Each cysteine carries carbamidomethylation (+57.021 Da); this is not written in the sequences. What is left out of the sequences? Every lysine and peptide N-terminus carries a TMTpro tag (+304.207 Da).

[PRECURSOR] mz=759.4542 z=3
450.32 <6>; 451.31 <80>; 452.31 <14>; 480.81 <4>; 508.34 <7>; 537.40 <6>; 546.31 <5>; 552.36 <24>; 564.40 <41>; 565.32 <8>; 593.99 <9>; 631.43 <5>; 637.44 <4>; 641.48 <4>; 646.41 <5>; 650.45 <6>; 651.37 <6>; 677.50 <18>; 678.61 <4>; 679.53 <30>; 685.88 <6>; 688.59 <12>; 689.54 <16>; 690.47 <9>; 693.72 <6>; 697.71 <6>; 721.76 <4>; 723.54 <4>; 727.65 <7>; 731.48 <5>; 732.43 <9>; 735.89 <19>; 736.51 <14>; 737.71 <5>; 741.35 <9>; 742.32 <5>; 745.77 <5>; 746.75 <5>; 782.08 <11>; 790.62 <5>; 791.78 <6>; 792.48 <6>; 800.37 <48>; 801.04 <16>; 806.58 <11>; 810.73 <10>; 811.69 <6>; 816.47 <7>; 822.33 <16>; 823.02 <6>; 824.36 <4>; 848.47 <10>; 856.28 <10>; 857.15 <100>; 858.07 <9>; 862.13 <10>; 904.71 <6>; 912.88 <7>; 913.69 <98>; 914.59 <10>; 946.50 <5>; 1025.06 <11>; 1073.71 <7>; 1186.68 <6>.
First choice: QNVDQALLNGLELLK (confident)
Modified residues: only the fixed ones; Formula: C89[13C]14H176N22[15N]4O30; Calculated mass: 2275.3397 Da; Bonds covered: 7 of 14; Protein: Dystonin (DST, Q03001); Neutral mass: 2275.341 Da; Order not fixed by the main ion series: Q1-V3, D4-L8, N9-G10
Annotation: 451.31 y(1), 452.31 y(1) 13C, 564.40 y(2), 565.32 y(2) 13C, 646.41 b(3), 677.50 y(3), 678.61 y(3) 13C, 679.53 b(10)^2, 735.89 b(11)^2, 800.37 b(12)^2, 806.58 y(4), 857.15 b(13)^2, 913.69 b(14)^2, 1186.68 b(8)

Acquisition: The sample derives from Homo sapiens. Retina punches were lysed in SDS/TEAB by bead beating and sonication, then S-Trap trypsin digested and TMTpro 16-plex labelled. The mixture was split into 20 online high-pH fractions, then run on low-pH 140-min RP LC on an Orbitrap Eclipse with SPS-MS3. Sample details: material: retina (macular punch inferior to fovea); mixed in multiplex: post-mortem interval 12 h and 18 h, 7 donors; fraction: high pH fraction 30% acetonitrile. The proteins were cleaved with trypsin. For these measurements the instrument was Orbitrap Eclipse and fragmentation was done by CID. MS2 resolution: low (0.5 m/z tolerance).